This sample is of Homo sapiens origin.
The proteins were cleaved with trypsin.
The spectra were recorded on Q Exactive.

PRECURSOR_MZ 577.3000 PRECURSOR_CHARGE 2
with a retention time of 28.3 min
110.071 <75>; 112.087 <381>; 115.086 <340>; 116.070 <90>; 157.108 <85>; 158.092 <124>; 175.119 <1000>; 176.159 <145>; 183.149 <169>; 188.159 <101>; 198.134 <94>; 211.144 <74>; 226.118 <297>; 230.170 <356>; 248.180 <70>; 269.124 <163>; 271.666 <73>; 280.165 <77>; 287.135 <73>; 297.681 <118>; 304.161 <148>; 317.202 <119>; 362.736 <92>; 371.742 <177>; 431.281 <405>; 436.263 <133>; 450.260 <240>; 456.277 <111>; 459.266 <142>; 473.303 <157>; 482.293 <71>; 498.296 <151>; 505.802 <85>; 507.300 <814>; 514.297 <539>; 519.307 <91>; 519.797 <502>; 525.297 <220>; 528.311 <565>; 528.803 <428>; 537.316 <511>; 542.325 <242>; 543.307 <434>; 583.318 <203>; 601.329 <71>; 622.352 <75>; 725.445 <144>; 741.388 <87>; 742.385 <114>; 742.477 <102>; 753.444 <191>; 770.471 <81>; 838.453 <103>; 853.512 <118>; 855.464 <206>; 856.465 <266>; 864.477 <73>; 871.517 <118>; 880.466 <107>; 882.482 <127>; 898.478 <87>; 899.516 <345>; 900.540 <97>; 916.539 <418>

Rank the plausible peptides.
[TMT6plex]-SRS[Phospho]PIER (confidence 99%)

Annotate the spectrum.
175.119 → y1+
304.161 → y2+
514.297 → y4+
317.202 → b1+
473.303 → b2+
157.108 → y1-H2O+
158.092 → y1-NH3+
287.135 → y2-NH3+
583.318 → y5-H3PO4+
456.277 → b2-NH3+
542.325 → b3-H3PO4+
528.311 → precursor-H3PO4++
112.087 → immonium R-NH3
230.170 → cleaved tag

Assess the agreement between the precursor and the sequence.
Theoretical m/z 577.3000; mass error -0.1 ppm.

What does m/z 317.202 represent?
The ion b1+ accounts for m/z 317.202: the first residue (S), charge 1+.